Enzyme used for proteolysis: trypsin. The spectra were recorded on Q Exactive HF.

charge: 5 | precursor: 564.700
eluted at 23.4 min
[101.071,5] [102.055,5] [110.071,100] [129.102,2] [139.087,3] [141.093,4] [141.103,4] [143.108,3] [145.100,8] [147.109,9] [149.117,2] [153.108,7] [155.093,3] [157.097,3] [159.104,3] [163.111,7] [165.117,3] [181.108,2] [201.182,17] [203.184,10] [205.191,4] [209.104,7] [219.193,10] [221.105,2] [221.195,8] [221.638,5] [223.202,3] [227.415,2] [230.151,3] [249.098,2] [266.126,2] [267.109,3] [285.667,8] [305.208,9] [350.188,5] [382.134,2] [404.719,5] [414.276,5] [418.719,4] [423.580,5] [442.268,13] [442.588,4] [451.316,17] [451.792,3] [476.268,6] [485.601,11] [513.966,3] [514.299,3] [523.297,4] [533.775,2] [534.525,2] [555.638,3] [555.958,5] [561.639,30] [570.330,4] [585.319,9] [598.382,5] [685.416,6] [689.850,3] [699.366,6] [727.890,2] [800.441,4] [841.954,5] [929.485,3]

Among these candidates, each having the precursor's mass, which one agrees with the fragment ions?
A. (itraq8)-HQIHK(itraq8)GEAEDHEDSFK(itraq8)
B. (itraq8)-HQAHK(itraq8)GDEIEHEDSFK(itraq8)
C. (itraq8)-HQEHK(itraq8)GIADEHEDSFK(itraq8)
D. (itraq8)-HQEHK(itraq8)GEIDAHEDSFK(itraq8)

(itraq8)-HQEHK(itraq8)GEIDAHEDSFK(itraq8), labeled D.

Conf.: 99%
Assignments:
* 451.316 = y1
* 598.382 = y2
* 685.416 = y3
* 800.441 = y4
* 929.485 = y5
* 533.775 = y6²⁺
* 442.268 = b1
* 221.638 = b1²⁺
* 570.330 = b2
* 285.667 = b2²⁺
* 699.366 = b3
* 350.188 = b3²⁺
* 418.719 = b4²⁺
* 423.580 = b5³⁺
* 442.588 = b6³⁺
* 727.890 = b7²⁺
* 485.601 = b7³⁺
* 523.297 = b8³⁺
* 841.954 = b9²⁺
* 561.639 = b9³⁺
* 585.319 = b10³⁺
* 414.276 = a1
* 181.108 = internal-AH-CO
* 209.104 = internal-AH
* 249.098 = internal-EH-H2O
* 267.109 = internal-EH
* 382.134 = internal-HED
* 101.071 = immonium Q
* 102.055 = immonium E
* 110.071 = immonium H
* 305.208 = cleaved tag